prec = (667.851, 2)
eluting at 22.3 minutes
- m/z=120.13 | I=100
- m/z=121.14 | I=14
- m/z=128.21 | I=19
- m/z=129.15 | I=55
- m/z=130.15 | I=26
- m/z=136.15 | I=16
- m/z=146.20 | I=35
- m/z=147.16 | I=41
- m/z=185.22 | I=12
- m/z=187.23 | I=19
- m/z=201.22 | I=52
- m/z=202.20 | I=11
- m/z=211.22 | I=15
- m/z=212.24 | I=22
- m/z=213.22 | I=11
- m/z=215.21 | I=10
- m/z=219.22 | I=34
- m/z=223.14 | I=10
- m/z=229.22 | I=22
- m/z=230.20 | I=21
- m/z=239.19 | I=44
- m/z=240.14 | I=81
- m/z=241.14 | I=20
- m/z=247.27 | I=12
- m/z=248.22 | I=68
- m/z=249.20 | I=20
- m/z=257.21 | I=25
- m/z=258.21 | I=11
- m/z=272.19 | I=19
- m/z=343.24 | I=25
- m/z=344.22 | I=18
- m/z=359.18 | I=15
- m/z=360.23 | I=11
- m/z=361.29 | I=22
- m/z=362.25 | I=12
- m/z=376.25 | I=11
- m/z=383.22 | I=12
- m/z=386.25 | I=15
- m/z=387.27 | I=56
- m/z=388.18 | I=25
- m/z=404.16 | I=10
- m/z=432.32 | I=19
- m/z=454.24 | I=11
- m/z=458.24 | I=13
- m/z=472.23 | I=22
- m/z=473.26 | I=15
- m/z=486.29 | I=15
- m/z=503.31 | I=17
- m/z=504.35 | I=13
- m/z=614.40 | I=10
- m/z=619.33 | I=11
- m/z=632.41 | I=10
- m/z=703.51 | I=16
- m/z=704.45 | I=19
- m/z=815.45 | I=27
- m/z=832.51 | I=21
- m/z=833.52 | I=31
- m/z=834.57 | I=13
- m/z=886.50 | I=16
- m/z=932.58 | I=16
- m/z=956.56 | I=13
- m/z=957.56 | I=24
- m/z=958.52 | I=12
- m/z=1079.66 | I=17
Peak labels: 120.13 = immonium F, 129.15 = y1-18, 147.16 = y1, 229.22 = a2, 239.19 = b2-18, 240.14 = b2-17, 248.22 = y2, 257.21 = b2, 361.29 = y3, 376.25 = a3, 386.25 = b3-18, 387.27 = b3-17, 404.16 = b3, 432.32 = y4, 486.29 = b4-17, 503.31 = b4 or y5, 614.40 = b5-18 or y6-18, 632.41 = b5 or y6, 703.51 = y7, 815.45 = b7-17 or y8-17, 832.51 = y8, 886.50 = b8-17, 956.56 = b9-18, 957.56 = b9-17, 958.52 = b9-17 iso1
Peptide call: QQFVEAEAAITK - very strong
Monoisotopic mass: 1333.6878 Da; Backbone bonds with an ion: 8 of 11; Source protein: Dolichyl-diphosphooligosaccharide--protein glycosyltransferase subunit 1 (Rpn1, A0A7M6UGK8); Position in protein: 580-591; Precursor neutral mass: 1333.687 Da

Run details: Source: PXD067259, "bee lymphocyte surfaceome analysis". The biological material was derived from Apis mellifera. The sample: material: hemocytes; extract: cell-surface tryptic shaving peptides. For digestion, trypsin was used. Instrument used: Orbitrap Exploris 240. Fragmentation used: HCD. Expect fragment mass errors of up to 0.5 m/z.